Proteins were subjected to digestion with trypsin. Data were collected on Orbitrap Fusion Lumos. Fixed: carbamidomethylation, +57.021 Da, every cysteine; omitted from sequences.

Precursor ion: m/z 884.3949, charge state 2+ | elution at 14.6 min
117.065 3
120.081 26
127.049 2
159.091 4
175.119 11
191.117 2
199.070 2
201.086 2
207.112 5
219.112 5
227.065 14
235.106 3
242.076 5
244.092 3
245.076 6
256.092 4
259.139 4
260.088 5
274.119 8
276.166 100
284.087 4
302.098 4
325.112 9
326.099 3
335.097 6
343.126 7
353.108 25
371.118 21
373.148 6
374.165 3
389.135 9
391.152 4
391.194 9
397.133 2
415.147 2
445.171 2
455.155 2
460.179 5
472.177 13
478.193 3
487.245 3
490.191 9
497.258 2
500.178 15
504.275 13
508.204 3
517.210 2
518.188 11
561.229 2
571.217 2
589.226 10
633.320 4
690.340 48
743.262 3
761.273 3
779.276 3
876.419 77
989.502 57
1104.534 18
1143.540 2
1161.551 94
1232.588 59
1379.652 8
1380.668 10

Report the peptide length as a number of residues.
Length: 16 residues.

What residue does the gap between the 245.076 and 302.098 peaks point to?
The peaks are 57.022 apart, matching glycine (G) with residue mass 57.021.

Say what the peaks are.
imm(F) (120.081), imm(W) (159.091), y1 (175.119), int. FA-CO (191.117), int. SF-CO (207.112), int. FA (219.112), b2-H2O (227.065), int. SF (235.106), int. DGS-H2O (242.076), int. AGD (244.092), b2 (245.076), y2-NH3 (259.139), int. DGS (260.088), y2 (276.166), b3-H2O (284.087), b3 (302.098), b4-H2O (371.118), int. WGE (373.148), y3-NH3 (374.165), y3 (391.194), y4-NH3 (487.245), y4 (504.275), b5-H2O (518.188), b6-H2O (589.226), y5 (633.320), y6 (690.340), b8-H2O (761.273), b8 (779.276), y7 (876.419), y8 (989.502), y9 (1104.534), y10-H2O (1143.540), y10 (1161.551), y11 (1232.588), y12 (1379.652)

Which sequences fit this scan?
EDGSFAGDIWGEIDTR
Confidence in the match: almost certain, 99%
Close rivals: none

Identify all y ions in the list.
y1, y2, y3, y4, y5, y6, y7, y8, y9, y10, y11 and y12.

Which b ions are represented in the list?
b2, b3 and b8.

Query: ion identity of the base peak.
m/z: 276.166 | Ion: y2 | Description: the last 2 residues (TR), charge 1+

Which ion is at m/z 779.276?
m/z 779.276 is b8: the first 8 residues (EDGSFAGD), charge 1+.